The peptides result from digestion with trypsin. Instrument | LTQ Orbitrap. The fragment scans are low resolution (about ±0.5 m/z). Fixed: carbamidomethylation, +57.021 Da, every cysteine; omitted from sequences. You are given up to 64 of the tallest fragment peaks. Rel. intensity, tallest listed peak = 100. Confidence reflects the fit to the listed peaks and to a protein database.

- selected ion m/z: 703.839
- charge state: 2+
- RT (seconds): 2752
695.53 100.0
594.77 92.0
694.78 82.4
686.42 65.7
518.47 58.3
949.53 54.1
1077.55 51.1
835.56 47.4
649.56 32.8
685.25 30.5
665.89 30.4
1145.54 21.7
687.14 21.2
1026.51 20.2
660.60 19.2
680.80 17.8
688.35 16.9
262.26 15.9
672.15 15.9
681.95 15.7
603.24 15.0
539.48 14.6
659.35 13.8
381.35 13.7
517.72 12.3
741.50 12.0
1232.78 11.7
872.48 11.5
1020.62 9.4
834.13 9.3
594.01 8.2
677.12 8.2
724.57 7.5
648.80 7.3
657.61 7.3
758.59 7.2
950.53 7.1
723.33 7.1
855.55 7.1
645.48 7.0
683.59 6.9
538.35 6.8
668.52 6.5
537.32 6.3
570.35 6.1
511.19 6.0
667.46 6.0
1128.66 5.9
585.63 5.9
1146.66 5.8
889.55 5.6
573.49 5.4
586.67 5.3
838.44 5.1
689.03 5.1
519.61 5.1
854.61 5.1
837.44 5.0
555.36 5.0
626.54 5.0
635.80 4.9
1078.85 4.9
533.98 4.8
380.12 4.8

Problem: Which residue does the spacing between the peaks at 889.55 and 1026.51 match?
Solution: Measured gap 136.96 versus residue mass 137.06: a match to histidine (H).

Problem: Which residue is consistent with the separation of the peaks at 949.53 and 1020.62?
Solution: Peak-to-peak difference 71.09; matches alanine (A), residue mass 71.04.

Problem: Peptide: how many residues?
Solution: Residues: 12.

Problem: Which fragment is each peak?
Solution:
381.35  y3 +LSR[+6.0201]
518.47  y4 +H
649.56  y5 +M
835.56  y6 +W
949.53  y7 +N
1020.62  y8 +A
1077.55  y9 +G
539.48  y9++
603.24  y10++ +Q
660.60  y11++ +N
889.55  b8
1026.51  b9 +H
555.36  b6-NH3
872.48  b8-NH3
694.78  precursor-H2O++
519.61  y4 isotope
950.53  y7 isotope

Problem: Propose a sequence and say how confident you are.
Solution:
1) SNQGANWMHLSR[+6.0201] (99%)

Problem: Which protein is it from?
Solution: Serine/threonine-protein kinase RIO2 (RIO2, P40160), residues 145 to 156.

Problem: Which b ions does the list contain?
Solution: b8 and b9.

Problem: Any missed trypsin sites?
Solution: Zero missed sites.

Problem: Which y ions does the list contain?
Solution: y3, y4, y5, y6, y7, y8, y9, y10 and y11.